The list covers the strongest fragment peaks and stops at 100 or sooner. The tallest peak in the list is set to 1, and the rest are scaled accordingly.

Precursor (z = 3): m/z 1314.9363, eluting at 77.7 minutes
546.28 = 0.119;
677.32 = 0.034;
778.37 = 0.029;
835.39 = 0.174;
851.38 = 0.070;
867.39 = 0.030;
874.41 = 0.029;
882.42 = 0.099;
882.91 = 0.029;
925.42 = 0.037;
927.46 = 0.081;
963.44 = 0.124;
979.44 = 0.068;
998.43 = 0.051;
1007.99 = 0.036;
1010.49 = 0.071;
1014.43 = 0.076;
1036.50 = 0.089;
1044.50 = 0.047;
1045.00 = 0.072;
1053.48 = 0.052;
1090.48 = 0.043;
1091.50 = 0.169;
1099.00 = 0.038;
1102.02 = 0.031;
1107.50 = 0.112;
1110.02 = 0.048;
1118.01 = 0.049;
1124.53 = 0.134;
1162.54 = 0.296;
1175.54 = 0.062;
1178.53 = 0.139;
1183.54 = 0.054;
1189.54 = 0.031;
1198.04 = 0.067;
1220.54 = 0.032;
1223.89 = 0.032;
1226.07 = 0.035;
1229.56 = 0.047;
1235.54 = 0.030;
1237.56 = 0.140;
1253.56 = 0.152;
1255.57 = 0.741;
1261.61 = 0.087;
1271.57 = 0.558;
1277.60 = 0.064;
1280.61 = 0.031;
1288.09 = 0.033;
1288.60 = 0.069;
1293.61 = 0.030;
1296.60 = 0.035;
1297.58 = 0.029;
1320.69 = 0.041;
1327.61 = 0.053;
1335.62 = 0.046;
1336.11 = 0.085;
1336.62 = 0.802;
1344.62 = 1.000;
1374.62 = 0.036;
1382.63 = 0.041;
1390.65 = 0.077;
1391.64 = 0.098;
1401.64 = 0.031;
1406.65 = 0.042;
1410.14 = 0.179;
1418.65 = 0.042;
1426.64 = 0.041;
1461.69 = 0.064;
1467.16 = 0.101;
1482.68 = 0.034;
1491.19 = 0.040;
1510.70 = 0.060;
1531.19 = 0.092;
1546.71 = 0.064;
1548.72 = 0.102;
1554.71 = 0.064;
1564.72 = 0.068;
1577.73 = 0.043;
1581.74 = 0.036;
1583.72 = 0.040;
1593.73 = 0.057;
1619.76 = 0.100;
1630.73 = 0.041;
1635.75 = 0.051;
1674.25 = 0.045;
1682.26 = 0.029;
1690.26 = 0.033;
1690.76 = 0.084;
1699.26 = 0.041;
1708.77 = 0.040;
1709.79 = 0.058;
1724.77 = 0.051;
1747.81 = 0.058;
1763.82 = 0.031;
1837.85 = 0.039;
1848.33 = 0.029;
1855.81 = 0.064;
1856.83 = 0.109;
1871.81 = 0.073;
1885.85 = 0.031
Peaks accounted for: {"y4": 546.28, "y5": 677.32, "y6": 778.37, "y7": 835.39, "y16 2+": 874.41, "b10": 882.42, "y8": 963.44, "y19 2+": 1007.99, "b11": 1010.49, "y20 2+": 1036.50, "y9": 1091.50, "b12-NH3": 1107.50, "y21 2+": 1110.02, "b12": 1124.53, "y10": 1162.54, "y22 2+": 1175.54, "b13-H2O": 1253.56, "y11": 1261.61, "b13": 1271.57, "y24 2+": 1288.09, "y24 2+ isotope": 1288.60, "precursor-CH4SO 3+": 1293.61, "y25-H2O 2+": 1327.61, "y25 2+": 1336.62, "y12": 1390.65, "y12 isotope": 1391.64, "y26-NH3 2+": 1401.64, "y26 2+": 1410.14, "y13": 1461.69, "y27 2+": 1467.16, "y28 2+": 1531.19, "y14": 1548.72, "b16": 1593.73, "y15": 1619.76, "y30 2+": 1630.73, "y31 2+": 1674.25, "y32-H2O 2+": 1708.77, "b17": 1724.77, "y16": 1747.81, "b18": 1871.81}
Best match: VSAPPGSSAQQNM[Oxidation]PPQMM[Oxidation]GGPIQASAEVAQQGTMWQGR
Confidence: strong, 90%
Runners-up: VSAPPGSSAQQNMPPQM[Oxidation]M[Oxidation]GGPIQASAEVAQQGTMWQGR (very weak, 5%)
The site of the modification is ambiguous.
Modifications: oxidation on M13 and oxidation on M18
Calculated monoisotopic mass: 3941.7917 Da
Precursor mass error: -1.2 ppm
Matched intensity: 50%
Bonds covered: 24 of 37
Observed mass: 3941.787 Da
Order not shown by the fragments: V1-S7, A9-Q10, P15-Q16, G20-I22, W35-R38

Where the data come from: Species of origin: Mus musculus. Sample conditions: strain: mouse embryonic stem cells; material: nuclear extract; treatment: DSSO cross-linking; extract: anti-ARID1A immunoprecipitation, high-pH reversed-phase fractionated. The peptides come from proteins digested with trypsin. The peptide ions were fragmented by CID; the mass spectrometer was Orbitrap Fusion Lumos.